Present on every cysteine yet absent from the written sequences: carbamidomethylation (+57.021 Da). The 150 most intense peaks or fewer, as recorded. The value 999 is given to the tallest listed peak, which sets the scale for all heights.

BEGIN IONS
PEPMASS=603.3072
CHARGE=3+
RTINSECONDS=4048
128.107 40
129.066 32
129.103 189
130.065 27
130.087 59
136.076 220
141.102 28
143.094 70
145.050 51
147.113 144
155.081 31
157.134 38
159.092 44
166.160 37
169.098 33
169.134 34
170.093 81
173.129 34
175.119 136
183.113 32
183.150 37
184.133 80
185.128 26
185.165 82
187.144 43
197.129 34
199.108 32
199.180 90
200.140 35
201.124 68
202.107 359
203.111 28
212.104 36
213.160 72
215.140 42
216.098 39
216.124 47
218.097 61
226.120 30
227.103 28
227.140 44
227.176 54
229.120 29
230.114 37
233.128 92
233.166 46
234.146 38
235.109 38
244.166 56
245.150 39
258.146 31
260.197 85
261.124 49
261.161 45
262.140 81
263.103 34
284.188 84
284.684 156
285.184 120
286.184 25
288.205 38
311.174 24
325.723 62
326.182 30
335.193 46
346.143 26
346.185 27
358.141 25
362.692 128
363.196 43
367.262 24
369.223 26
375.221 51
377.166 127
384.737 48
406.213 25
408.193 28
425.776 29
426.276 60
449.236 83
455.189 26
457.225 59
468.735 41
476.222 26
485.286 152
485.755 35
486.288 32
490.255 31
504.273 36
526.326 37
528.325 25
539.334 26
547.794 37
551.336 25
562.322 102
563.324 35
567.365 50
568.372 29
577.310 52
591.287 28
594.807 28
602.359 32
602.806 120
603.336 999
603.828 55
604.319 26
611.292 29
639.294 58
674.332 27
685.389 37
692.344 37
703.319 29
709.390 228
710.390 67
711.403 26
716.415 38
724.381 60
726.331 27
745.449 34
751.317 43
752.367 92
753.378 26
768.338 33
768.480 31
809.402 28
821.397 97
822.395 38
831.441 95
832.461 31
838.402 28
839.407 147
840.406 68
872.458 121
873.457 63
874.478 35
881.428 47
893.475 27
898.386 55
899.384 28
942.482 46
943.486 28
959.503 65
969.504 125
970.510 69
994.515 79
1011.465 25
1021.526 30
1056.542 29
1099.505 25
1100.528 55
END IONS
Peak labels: 147.113 [y1], 234.146 [y2], 335.193 [y3], 449.236 [y4], 562.322 [y5], 709.390 [y6], 872.458 [y7], 969.504 [y8], 1056.542 [y9], 263.103 [b2], 476.222 [b4], 639.294 [b5], 752.367 [b6], 839.407 [b7], 468.735 [b8(2+)], 129.103 [y1-H2O], 130.087 [y1-NH3], 159.092 [y3-H2O(2+)], 821.397 [b7-H2O], 235.109 [a2], 611.292 [a5], 724.381 [a6], 408.193 [int. PYF], 136.076 [imm(Y)], 563.324 [y5 M+1], 710.390 [y6 M+1], 822.395 [b7-H2O M+1], 840.406 [b7 M+1], 873.457 [y7 M+1], 970.510 [y8 M+1]
Sequence: FDRGYISPYFINTSK
Assignment confidence: very strong
Modifications: none
Formula: C85H122N20O24
Theoretical neutral mass: 1806.8941 Da
Intensity explained: 26%
Cleavages seen: 12 of 14
Protein: 60 kDa heat shock protein, mitochondrial (Hspd1, P63038)
Residues: 219-233
Organism: Mus musculus
Observed mass: 1806.900 Da

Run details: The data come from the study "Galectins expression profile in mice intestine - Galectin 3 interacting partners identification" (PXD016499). Derived from Mus musculus. Recorded for this sample: strain: C57BL/6; material: jejunum enterocytes. Proteolysis was carried out with trypsin. Fragmentation was carried out by HCD.